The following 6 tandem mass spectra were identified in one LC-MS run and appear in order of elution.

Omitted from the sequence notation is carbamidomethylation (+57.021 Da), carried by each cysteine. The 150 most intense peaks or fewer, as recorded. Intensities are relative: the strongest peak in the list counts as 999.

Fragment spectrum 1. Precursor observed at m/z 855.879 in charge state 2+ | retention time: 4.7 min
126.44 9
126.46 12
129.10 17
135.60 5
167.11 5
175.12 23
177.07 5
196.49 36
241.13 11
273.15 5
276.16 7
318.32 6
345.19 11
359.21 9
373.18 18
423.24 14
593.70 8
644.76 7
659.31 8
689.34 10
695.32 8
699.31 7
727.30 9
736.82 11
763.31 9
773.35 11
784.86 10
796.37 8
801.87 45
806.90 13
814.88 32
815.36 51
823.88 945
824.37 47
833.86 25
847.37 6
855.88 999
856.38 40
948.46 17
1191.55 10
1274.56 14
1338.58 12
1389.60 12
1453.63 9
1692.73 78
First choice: TRDM[Oxidation]GGEASTHEFTR
P(correct): 90%
Alternative assignments: none
Formula: C68H107N23O27S
Matched intensity: 81%
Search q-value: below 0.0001
Order not shown by the fragments: T1-D3, G5-E7, A8-T10, H11-E12
Ions assigned:
175.12: y1
241.13: b2-NH3
276.16: y2
345.19: a3
373.18: b3
423.24: y3
644.76: b12++
689.34: y5
699.31: b7-CH4SO
763.31: b7
823.88: prec-CH4SO++
847.37: prec-NH3++
855.88: prec++
856.38: prec++ isotope
948.46: y8
1191.55: y11
1338.58: y12
1389.60: y13-CH4SO

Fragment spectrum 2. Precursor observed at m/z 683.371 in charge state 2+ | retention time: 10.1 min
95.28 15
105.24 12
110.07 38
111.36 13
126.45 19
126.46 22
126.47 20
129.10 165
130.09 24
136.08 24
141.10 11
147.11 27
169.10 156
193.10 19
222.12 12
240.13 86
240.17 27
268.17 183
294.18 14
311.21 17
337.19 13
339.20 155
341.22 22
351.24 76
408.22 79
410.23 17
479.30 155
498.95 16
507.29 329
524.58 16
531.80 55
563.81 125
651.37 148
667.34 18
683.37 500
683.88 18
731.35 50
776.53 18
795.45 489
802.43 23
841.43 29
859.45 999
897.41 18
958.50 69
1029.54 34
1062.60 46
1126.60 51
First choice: [Gln->pyro-Glu]-QKPAVPARPM[Oxidation]GSK
P(correct): 90%
Alternative assignments: none
Formula: C59H100N18O17S
Matched intensity: 87%
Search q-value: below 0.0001
Order not shown by the fragments: Q1-K2, P6-S12
Ions assigned:
129.10: y1-H2O
130.09: y1-NH3
141.10: internal-PA-CO
147.11: y1
169.10: internal-PA
222.12: b2-H2O
240.13: b2
268.17: internal-PAV
337.19: b3
339.20: internal-AVPA
408.22: b4
479.30: a5
507.29: b5
531.80: y11-CH4SO++
563.81: y11++
651.37: prec-CH4SO++
683.37: prec++
683.88: prec++ isotope
795.45: y8-CH4SO
841.43: y8-H2O
859.45: y8
1029.54: y10
1062.60: y11-CH4SO
1126.60: y11

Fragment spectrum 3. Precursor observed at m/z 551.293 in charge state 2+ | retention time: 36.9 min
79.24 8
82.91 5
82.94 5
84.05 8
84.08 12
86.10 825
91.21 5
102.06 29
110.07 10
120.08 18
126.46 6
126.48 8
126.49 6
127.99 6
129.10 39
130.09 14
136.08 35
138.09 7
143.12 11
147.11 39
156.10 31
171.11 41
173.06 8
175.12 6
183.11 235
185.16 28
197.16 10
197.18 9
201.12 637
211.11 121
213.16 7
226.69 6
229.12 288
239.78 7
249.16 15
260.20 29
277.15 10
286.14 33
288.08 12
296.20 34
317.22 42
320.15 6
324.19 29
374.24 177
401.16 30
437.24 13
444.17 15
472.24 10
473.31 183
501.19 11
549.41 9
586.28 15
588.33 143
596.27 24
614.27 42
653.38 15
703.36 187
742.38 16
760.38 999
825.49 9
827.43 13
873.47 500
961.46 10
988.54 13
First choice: EVIGDDVGGLK
P(correct): 99%
Alternative assignments: none
Formula: C47H80N12O18
Matched intensity: 87%
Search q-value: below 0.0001
Order not shown by the fragments: E1-V2
Ions assigned:
84.05: imm. E-H2O
84.08: imm. K-NH3
86.10: imm. L/I
102.06: a1
129.10: y1-H2O
130.09: y1-NH3
143.12: internal-IG-CO
147.11: y1
171.11: internal-IG
173.06: internal-GD
185.16: internal-VI-CO
201.12: a2
211.11: b2-H2O
213.16: internal-VI
229.12: b2
260.20: y2
286.14: internal-IGD
288.08: internal-GDD
317.22: y3
324.19: b3-H2O
374.24: y4
401.16: internal-IGDD
437.24: y9++
473.31: y5
588.33: y6
703.36: y7
742.38: y8-H2O
760.38: y8
873.47: y9

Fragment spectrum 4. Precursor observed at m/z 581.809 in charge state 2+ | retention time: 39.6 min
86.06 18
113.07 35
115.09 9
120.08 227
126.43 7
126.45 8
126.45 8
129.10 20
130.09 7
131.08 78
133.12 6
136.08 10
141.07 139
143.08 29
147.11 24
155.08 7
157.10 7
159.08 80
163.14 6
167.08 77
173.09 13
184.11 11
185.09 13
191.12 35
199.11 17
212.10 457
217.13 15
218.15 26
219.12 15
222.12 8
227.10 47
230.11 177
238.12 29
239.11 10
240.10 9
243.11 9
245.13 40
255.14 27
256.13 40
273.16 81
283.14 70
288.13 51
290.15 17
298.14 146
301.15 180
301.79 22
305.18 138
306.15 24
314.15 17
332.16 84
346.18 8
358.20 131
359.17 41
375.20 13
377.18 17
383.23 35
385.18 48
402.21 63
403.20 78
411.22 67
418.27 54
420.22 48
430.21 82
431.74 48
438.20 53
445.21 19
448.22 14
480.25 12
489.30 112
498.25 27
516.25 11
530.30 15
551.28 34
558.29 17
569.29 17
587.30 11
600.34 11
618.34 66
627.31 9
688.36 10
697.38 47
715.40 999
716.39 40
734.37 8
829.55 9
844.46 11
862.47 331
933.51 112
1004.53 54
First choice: GTAAFPEALSAK
P(correct): 99%
Alternative assignments: none
Formula: C52H83N13O17
Matched intensity: 78%
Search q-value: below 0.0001
Order not shown by the fragments: G1-T2
Ions assigned:
115.09: internal-AA-CO
120.08: imm. F
129.10: y1-H2O
130.09: y1-NH3
131.08: a2
141.07: b2-H2O
143.08: internal-AA
147.11: y1
155.08: internal-TA-H2O
159.08: b2
173.09: internal-TA
199.11: internal-PE-CO
212.10: b3-H2O
217.13: internal-FP-CO
218.15: y2
227.10: internal-PE
230.11: b3
245.13: internal-FP
273.16: a4
283.14: b4-H2O
290.15: internal-AAF
298.14: internal-PEA
301.15: b4
305.18: y3
358.20: y7++
411.22: internal-PEAL
418.27: y4
420.22: a5
430.21: b5-H2O
431.74: y8++
445.21: internal-AFPE
448.22: b5
489.30: y5
498.25: internal-PEALS
569.29: internal-PEALSA
600.34: y6-H2O
618.34: y6
697.38: y7-H2O
715.40: y7
844.46: y8-H2O
862.47: y8
933.51: y9

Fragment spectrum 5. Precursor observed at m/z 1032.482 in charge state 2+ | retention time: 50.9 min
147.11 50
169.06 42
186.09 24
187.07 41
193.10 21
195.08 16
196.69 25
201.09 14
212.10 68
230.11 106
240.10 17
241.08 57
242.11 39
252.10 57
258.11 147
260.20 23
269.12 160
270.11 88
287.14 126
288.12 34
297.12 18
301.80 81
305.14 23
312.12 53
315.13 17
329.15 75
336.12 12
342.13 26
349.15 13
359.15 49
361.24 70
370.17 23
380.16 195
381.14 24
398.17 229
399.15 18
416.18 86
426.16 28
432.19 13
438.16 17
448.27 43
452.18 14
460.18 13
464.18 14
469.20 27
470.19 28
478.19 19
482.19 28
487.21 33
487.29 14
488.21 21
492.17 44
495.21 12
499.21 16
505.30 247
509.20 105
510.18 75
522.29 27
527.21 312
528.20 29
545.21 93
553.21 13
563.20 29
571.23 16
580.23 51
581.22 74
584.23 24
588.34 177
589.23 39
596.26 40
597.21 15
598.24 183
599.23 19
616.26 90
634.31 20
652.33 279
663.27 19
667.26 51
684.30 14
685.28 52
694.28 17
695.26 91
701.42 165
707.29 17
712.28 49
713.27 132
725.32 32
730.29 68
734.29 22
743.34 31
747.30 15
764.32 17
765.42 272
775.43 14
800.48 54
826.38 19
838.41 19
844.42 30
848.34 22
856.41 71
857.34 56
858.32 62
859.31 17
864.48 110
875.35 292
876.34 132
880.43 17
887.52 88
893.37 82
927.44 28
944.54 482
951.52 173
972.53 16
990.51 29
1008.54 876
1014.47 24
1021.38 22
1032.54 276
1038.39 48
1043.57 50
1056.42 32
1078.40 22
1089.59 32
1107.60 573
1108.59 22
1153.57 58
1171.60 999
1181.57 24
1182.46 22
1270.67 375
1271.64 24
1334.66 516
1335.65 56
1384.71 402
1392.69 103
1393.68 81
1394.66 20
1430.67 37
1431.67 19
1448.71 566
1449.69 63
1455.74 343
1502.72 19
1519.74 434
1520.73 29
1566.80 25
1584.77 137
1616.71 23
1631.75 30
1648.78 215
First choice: EGTQEANYYGSVIM[Oxidation]GSTIK
P(correct): 99%
Alternative assignments: none
Formula: C88H138N22O33S
Matched intensity: 75%
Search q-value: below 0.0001
Order not shown by the fragments: E1-G2
Ions assigned:
147.11: y1
169.06: b2-H2O
186.09: internal-AN
187.07: b2
201.09: internal-EA
212.10: internal-TQ-H2O
230.11: internal-TQ
240.10: internal-QE-H2O
258.11: internal-QE
260.20: y2
269.12: internal-GTQ-H2O
270.11: b3-H2O
287.14: internal-GTQ
288.12: b3
297.12: internal-EAN-H2O
315.13: internal-EAN
329.15: internal-QEA
349.15: internal-ANY
359.15: internal-TQE
361.24: y3
398.17: b4-H2O
399.15: b4-NH3
416.18: b4
448.27: y4
478.19: internal-EANY
487.29: y5-H2O
505.30: y5
527.21: b5-H2O
528.20: b5-NH3
545.21: b5
588.34: y6-CH4SO
598.24: b6-H2O
599.23: b6-NH3
616.26: b6
634.31: y6-H2O
652.33: y6
701.42: y7-CH4SO
712.28: b7-H2O
713.27: b7-NH3
765.42: y7
800.48: y8-CH4SO
864.48: y8
875.35: b8-H2O
876.34: b8-NH3
887.52: y9-CH4SO
893.37: b8
944.54: y10-CH4SO
951.52: y9
1008.54: y10
1056.42: b9
1107.60: y11-CH4SO
1171.60: y11
1182.46: b11-H2O
1270.67: y12-CH4SO
1334.66: y12
1384.71: y13-CH4SO
1448.71: y13
1455.74: y14-CH4SO
1502.72: y14-NH3
1519.74: y14
1631.75: y15-NH3
1648.78: y15

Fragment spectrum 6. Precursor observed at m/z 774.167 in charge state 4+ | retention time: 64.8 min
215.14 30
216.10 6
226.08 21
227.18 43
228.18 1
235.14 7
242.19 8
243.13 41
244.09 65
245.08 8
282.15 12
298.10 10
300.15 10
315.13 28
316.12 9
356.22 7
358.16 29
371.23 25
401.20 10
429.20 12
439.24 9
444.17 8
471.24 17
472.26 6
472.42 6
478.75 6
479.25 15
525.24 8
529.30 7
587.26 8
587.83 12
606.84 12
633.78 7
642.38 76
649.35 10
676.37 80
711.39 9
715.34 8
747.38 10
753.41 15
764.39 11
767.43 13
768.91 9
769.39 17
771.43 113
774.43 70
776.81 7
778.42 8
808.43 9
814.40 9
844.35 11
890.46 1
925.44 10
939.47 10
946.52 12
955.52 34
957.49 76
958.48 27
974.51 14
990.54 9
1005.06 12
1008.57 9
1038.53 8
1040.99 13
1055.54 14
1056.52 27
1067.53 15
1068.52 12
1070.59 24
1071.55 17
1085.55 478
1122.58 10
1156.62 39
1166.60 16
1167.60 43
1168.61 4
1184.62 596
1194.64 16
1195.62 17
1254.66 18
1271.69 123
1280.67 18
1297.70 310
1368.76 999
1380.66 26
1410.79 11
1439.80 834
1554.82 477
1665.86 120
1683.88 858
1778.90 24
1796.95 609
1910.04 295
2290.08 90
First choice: KLETGLEADQVLIEDAPPSPIIGSTTSRR
P(correct): 99%
Alternative assignments: none
Formula: C133H225N37O47
Matched intensity: 92%
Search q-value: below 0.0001
Order not shown by the fragments: K1-L2, T4-G5, A8-D9, S19-I21, G23-R29
Ions assigned:
216.10: internal-DQ-CO
227.18: internal-LI
242.19: b2
243.13: internal-LE
244.09: internal-DQ
245.08: internal-ED
282.15: internal-PPS
298.10: internal-EAD-H2O
300.15: internal-GLE
315.13: internal-ADQ
316.12: internal-EAD
356.22: internal-LIE
358.16: internal-IED
371.23: b3
401.20: internal-LETG
429.20: internal-LEAD
439.24: y8++
444.17: internal-EADQ
471.24: internal-LIED
479.25: b9++
529.30: b5
587.83: y11++
642.38: b6
649.35: b12++
676.37: y13-NH3++
711.39: y14-H2O++
747.38: y7-NH3
753.41: b7-H2O
764.39: y7
768.91: y15-H2O++
769.39: y15-NH3++
771.43: b7
890.46: y17-NH3++
939.47: b9-H2O
946.52: y18-H2O++
955.52: y18++
957.49: b9
1005.06: y19++
1067.53: b10-H2O
1068.52: b10-NH3
1070.59: y10-NH3
1085.55: b10
1156.62: b22-H2O++
1166.60: b11-H2O
1167.60: b11-NH3
1168.61: b11-NH3 isotope
1184.62: b11
1271.69: y12
1280.67: b12-NH3
1297.70: b12
1368.76: y13
1410.79: b13
1439.80: y14
1554.82: y15
1665.86: y16-H2O
1683.88: y16
1796.95: y17
1910.04: y18

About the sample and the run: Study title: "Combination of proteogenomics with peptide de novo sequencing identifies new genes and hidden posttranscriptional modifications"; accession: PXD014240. Origin (species): Sordaria macrospora. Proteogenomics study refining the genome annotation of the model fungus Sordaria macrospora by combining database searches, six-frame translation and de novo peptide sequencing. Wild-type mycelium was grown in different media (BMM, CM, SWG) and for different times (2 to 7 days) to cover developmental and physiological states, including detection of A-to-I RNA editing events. Recorded for this sample: strain: R19027 (wild type); genotype: wild type; genome: PRJNA391581; material: mycelium; time: 7 days; medium: BMM liquid medium; method: trypsin digestion, pH 8. The protein sample was treated with trypsin for digestion.